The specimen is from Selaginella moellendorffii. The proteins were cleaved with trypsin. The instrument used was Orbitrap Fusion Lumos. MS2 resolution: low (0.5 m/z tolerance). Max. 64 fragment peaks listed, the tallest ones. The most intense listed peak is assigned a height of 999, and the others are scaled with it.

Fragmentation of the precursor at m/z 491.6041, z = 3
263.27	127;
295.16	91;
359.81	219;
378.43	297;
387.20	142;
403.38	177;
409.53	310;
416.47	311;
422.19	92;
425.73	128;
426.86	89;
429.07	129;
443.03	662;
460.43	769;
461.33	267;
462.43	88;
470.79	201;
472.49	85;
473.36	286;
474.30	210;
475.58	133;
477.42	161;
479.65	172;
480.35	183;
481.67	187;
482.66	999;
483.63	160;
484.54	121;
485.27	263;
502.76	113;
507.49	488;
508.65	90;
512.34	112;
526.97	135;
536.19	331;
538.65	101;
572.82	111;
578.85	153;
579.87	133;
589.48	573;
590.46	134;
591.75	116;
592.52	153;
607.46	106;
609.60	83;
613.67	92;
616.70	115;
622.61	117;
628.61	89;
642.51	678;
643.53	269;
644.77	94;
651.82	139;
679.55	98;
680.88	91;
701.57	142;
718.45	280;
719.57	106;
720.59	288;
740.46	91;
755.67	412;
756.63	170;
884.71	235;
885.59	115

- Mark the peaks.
  403.38 = y3; 460.43 = y4; 589.48 = y5; 718.45 = y6; 359.81 = y6 2+; 416.47 = y7 2+; 642.51 = b6; 755.67 = b7; 378.43 = b7 2+; 884.71 = b8; 443.03 = b8 2+; 507.49 = b9 2+; 536.19 = b10 2+; 592.52 = b11 2+; 461.33 = y4 13C; 590.46 = y5 13C; 643.53 = b6 13C; 719.57 = y6 13C; 756.63 = b7 13C; 885.59 = b8 13C

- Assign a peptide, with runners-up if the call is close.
  KAIESLLEEGIDR
ID confidence: 99%

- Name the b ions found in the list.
  b6, b7, b8, b9, b10 and b11.

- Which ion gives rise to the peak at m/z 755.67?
  The ion b7 gives the peak at m/z 755.67; it corresponds to the first 7 residues (KAIESLL), charge 1+.

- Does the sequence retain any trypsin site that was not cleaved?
  Uncut after K1; total 1.